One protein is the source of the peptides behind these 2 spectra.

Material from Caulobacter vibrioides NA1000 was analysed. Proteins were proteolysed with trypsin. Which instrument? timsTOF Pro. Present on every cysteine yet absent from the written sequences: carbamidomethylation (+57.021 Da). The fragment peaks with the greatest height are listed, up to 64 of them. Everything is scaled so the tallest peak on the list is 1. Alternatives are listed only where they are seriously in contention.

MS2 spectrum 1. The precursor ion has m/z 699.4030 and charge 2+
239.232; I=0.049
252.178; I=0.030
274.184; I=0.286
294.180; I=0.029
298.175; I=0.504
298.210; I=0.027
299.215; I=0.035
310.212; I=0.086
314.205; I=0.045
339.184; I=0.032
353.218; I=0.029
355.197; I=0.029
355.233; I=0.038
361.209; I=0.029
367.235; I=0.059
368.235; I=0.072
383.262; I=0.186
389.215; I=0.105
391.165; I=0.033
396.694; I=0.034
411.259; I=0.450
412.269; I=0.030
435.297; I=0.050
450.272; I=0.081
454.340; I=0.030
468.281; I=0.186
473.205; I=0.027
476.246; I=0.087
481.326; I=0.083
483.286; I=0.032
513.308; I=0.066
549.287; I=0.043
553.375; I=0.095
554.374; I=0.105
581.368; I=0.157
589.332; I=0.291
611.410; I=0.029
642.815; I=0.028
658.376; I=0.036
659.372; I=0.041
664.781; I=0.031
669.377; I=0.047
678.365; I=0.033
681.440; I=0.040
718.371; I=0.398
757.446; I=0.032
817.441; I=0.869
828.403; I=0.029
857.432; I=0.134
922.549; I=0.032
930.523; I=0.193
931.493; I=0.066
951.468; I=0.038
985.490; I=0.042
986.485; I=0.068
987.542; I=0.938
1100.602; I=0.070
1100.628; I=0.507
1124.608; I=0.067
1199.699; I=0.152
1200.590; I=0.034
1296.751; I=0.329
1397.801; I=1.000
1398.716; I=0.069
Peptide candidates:
1. TPVLGLVELSDVR [99%]
Fragment ions:
239.232; I=0.049 "?"
252.178; I=0.030 "?"
274.184; I=0.286 "y2+"
294.180; I=0.029 "?"
298.175; I=0.504 "b3+"
298.210; I=0.027 "?"
299.215; I=0.035 "?"
310.212; I=0.086 "PVL internal"
314.205; I=0.045 "?"
339.184; I=0.032 "?"
353.218; I=0.029 "?"
355.197; I=0.029 "?"
355.233; I=0.038 "?"
361.209; I=0.029 "?"
367.235; I=0.059 "PVLG internal"
368.235; I=0.072 "?"
383.262; I=0.186 "a4+"
389.215; I=0.105 "y3+"
391.165; I=0.033 "?"
396.694; I=0.034 "?"
411.259; I=0.450 "b4+"
412.269; I=0.030 "?"
435.297; I=0.050 "?"
450.272; I=0.081 "b5-H2O+"
454.340; I=0.030 "?"
468.281; I=0.186 "b5+"
473.205; I=0.027 "?"
476.246; I=0.087 "y4+"
481.326; I=0.083 "?"
483.286; I=0.032 "?"
513.308; I=0.066 "?"
549.287; I=0.043 "?"
553.375; I=0.095 "?"
554.374; I=0.105 "?"
581.368; I=0.157 "b6+"
589.332; I=0.291 "y5+"
611.410; I=0.029 "?"
642.815; I=0.028 "?"
658.376; I=0.036 "?"
659.372; I=0.041 "?"
664.781; I=0.031 "?"
669.377; I=0.047 "?"
678.365; I=0.033 "?"
681.440; I=0.040 "?"
718.371; I=0.398 "y6+"
757.446; I=0.032 "?"
817.441; I=0.869 "y7+"
828.403; I=0.029 "?"
857.432; I=0.134 "?"
922.549; I=0.032 "b9+"
930.523; I=0.193 "y8+"
931.493; I=0.066 "?"
951.468; I=0.038 "?"
985.490; I=0.042 "?"
986.485; I=0.068 "?"
987.542; I=0.938 "y9+"
1100.602; I=0.070 "?"
1100.628; I=0.507 "y10+"
1124.608; I=0.067 "b11+"
1199.699; I=0.152 "y11+"
1200.590; I=0.034 "?"
1296.751; I=0.329 "y12+"
1397.801; I=1.000 "p+"
1398.716; I=0.069 "?"

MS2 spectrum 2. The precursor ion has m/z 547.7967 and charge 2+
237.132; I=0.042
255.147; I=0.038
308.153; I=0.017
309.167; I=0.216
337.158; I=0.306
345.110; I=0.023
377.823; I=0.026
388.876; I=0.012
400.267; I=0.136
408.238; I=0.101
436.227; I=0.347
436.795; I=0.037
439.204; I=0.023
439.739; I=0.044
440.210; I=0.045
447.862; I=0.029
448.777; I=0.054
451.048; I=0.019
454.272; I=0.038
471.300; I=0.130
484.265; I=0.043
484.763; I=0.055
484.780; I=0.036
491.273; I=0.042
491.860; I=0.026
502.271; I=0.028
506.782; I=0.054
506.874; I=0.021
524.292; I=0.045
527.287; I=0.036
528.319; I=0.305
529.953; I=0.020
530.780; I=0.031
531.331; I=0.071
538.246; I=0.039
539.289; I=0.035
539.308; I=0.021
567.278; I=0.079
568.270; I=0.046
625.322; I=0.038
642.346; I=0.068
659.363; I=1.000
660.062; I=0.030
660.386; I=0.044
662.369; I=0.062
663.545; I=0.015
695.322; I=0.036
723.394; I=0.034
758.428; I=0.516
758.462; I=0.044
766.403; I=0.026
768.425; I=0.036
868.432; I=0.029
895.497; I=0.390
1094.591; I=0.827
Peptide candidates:
1. GAAHVMGAKPR [99%]
Fragment ions:
237.132; I=0.042 "HV internal"
255.147; I=0.038 "y2-NH3+"
308.153; I=0.017 "?"
309.167; I=0.216 "a4+"
337.158; I=0.306 "b4+"
345.110; I=0.023 "?"
377.823; I=0.026 "?"
388.876; I=0.012 "?"
400.267; I=0.136 "y3+"
408.238; I=0.101 "?"
436.227; I=0.347 "b5+"
436.795; I=0.037 "?"
439.204; I=0.023 "?"
439.739; I=0.044 "y8-NH3++"
440.210; I=0.045 "?"
447.862; I=0.029 "?"
448.777; I=0.054 "?"
451.048; I=0.019 "?"
454.272; I=0.038 "y4-NH3+"
471.300; I=0.130 "y4+"
484.265; I=0.043 "?"
484.763; I=0.055 "?"
484.780; I=0.036 "?"
491.273; I=0.042 "?"
491.860; I=0.026 "?"
502.271; I=0.028 "?"
506.782; I=0.054 "?"
506.874; I=0.021 "?"
524.292; I=0.045 "?"
527.287; I=0.036 "?"
528.319; I=0.305 "y5+"
529.953; I=0.020 "?"
530.780; I=0.031 "?"
531.331; I=0.071 "?"
538.246; I=0.039 "?"
539.289; I=0.035 "p-NH3++"
539.308; I=0.021 "?"
567.278; I=0.079 "b6+"
568.270; I=0.046 "?"
625.322; I=0.038 "?"
642.346; I=0.068 "y6-NH3+"
659.363; I=1.000 "y6+"
660.062; I=0.030 "?"
660.386; I=0.044 "?"
662.369; I=0.062 "?"
663.545; I=0.015 "?"
695.322; I=0.036 "b8+"
723.394; I=0.034 "?"
758.428; I=0.516 "y7+"
758.462; I=0.044 "?"
766.403; I=0.026 "?"
768.425; I=0.036 "?"
868.432; I=0.029 "?"
895.497; I=0.390 "y8+"
1094.591; I=0.827 "?"

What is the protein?
Ceramide reductase (cerR, A0A0H3C8X7).

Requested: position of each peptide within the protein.
TPVLGLVELSDVR (201-213), GAAHVMGAKPR (225-235).

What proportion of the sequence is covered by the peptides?
24 out of 317 residues (8%).